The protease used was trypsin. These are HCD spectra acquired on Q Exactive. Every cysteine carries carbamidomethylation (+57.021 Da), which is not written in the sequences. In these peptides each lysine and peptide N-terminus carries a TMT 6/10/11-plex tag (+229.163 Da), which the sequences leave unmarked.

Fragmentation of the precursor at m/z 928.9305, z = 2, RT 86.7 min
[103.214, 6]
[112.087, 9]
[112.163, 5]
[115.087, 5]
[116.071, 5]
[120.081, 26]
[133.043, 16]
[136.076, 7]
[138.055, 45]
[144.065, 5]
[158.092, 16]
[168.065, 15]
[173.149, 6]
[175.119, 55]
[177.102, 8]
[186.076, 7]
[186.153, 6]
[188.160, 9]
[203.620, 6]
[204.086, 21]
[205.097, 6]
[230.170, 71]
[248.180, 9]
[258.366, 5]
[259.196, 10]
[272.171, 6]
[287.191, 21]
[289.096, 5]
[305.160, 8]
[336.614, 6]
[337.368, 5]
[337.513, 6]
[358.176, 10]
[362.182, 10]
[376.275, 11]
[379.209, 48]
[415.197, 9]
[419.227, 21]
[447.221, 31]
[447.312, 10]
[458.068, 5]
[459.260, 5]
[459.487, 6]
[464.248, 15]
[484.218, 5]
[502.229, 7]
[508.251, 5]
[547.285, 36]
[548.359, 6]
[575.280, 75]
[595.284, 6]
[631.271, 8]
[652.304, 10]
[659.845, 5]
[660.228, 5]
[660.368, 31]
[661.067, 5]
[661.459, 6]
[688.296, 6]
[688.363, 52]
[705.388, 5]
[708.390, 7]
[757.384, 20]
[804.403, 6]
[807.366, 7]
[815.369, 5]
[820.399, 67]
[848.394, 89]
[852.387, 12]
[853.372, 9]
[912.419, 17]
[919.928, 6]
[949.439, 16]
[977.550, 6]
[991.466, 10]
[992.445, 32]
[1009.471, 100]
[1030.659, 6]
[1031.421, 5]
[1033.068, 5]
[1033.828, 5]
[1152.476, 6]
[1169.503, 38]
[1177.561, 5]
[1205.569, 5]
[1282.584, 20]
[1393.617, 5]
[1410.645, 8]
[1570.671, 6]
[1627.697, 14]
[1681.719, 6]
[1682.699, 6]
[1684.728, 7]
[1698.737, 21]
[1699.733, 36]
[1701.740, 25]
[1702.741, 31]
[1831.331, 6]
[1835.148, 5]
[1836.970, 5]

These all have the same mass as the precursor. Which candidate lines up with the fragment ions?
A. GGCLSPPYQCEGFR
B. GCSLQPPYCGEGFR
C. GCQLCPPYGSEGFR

Result: C, GCQLCPPYGSEGFR.

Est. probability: 99%
Explained peaks: 175.119 -> y1, 379.209 -> y3, 508.251 -> y4, 595.284 -> y5, 652.304 -> y6, 815.369 -> y7, 912.419 -> y8, 1009.471 -> y9, 1169.503 -> y10, 1282.584 -> y11, 1410.645 -> y12, 1570.671 -> y13, 287.191 -> b1, 447.221 -> b2, 575.280 -> b3, 688.363 -> b4, 848.394 -> b5, 1205.569 -> b8, 158.092 -> y1-NH3, 305.160 -> y2-NH3, 362.182 -> y3-NH3, 991.466 -> y9-H2O, 992.445 -> y9-NH3, 1152.476 -> y10-NH3, 1393.617 -> y12-NH3, 259.196 -> a1, 419.227 -> a2, 547.285 -> a3, 660.368 -> a4, 820.399 -> a5, 1177.561 -> a8, 919.928 -> prec-H2O++, 177.102 -> GF-CO internal, 205.097 -> GF internal, 289.096 -> CQ internal, 358.176 -> PPY internal, 415.197 -> PPYG internal, 502.229 -> PPYGS internal, 631.271 -> PPYGSE internal, 112.087 -> immonium R-NH3, 120.081 -> immonium F, 133.043 -> immonium C(cam), 136.076 -> immonium Y, 230.170 -> cleaved tag